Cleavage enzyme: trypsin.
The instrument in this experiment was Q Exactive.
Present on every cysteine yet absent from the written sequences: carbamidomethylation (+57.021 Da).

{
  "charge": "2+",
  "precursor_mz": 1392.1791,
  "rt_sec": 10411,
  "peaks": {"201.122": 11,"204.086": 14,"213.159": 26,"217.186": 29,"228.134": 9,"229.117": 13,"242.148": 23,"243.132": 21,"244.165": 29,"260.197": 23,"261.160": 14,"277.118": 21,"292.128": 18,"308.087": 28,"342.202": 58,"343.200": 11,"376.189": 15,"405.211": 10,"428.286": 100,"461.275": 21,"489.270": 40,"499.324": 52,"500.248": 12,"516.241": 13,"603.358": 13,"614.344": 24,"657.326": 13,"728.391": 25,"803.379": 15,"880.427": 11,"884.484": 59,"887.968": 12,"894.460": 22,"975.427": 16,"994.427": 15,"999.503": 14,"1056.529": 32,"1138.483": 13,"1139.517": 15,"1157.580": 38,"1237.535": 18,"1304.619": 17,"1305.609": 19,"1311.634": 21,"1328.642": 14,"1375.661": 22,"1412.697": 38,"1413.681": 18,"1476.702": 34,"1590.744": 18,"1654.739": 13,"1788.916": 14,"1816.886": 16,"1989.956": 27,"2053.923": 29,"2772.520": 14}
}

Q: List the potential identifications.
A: IVEFLQGYDEITAM[Oxidation]TGDGVNDAPALK (99%)

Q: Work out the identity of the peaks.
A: [(260.197, "y2+"), (428.286, "y4+"), (499.324, "y5+"), (614.344, "y6+"), (728.391, "y7+"), (884.484, "y9+"), (999.503, "y10+"), (1056.529, "y11+"), (1157.580, "y12+"), (1304.619, "y13+"), (1375.661, "y14+"), (1476.702, "y15+"), (2053.923, "y20+"), (213.159, "b2+"), (342.202, "b3+"), (489.270, "b4+"), (1412.697, "y15-CH4SO+"), (1139.517, "y22-NH3++"), (461.275, "a4+"), (201.122, "int VE-CO"), (229.117, "int VE"), (242.148, "int LQ"), (243.132, "int EI"), (261.160, "int FL"), (277.118, "int EF"), (376.189, "int VEF")]